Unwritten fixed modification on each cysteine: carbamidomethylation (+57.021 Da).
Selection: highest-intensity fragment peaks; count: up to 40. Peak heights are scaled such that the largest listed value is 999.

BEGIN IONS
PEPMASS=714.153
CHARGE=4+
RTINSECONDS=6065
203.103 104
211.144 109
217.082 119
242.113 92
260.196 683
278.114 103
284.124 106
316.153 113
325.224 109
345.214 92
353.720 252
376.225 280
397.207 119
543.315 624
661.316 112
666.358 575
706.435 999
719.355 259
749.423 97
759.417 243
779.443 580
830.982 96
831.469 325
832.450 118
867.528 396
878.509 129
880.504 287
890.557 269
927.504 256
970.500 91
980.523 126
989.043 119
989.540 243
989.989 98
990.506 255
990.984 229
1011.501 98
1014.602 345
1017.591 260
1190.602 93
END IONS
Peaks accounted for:
| m/z | ion |
|---|---|
| 260.196 | y2 +LK |
| 543.315 | y5 +PAD |
| 867.528 | y8 +PVK |
| 1014.602 | y9 +F |
| 830.982 | y14(2+) |
| 880.504 | y15(2+) +V |
| 666.358 | b6 |
| 779.443 | b7 +L |
| 878.509 | b8 +V |
| 284.124 | internal-PAD |
| 316.153 | internal-VSE |
| 325.224 | internal-PVK |
| 397.207 | internal-PADL |
First choice: TLSHNLLVSEVYNQLKFPVKPADLK
Conf.: high
Modified residues: none | Calculated mass: 2852.5800 Da | Share of listed intensity explained: 43% | Bonds covered: 9 of 24 | Source protein: Cullin-4B (CUL4B, Q13620) | Taxon: Homo sapiens | Precursor neutral mass: 2852.583 Da | Residues whose order the peaks leave open: T1-L6, S9-E10, Y12-K16, P18-K20, P21-D23, L24-K25

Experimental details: Biological source: Homo sapiens. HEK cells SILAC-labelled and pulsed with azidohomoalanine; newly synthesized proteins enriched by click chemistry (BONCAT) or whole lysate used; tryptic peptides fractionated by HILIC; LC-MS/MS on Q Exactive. Cleaved with trypsin. Fragmentation was done with HCD.